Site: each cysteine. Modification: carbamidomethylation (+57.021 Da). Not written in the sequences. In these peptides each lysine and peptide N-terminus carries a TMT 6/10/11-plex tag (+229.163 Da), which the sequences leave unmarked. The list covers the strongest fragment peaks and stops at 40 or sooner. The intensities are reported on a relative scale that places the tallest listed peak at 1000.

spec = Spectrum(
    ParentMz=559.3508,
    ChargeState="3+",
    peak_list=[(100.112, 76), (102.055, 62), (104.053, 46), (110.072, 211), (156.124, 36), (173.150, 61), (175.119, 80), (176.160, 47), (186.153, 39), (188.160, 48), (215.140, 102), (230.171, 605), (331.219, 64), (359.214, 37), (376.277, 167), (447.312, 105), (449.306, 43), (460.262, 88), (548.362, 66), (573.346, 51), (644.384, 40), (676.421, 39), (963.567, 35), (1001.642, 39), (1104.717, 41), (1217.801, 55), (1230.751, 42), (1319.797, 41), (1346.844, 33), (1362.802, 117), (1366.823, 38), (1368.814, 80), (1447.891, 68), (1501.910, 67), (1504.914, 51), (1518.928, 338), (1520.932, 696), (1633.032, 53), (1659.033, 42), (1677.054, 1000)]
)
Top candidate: not identified
Observed mass: 1675.031 Da

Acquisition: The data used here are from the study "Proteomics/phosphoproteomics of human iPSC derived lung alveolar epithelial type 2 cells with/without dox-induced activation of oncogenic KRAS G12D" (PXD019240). Sample source (organism): Homo sapiens. The sample: strain: iPSC line with NKX2-1 GFP and SFTPC tdTomato reporters; material: iPSC-derived alveolar epithelial type 2 cells; genotype: doxycycline-inducible KRAS G12D in AAVS1; extract: whole proteome; tmt mix: doxycycline vs vehicle. The protease here was trypsin. Measured on Q Exactive HF-X. The software merged each recognised isotope cluster into one peak at charge 1.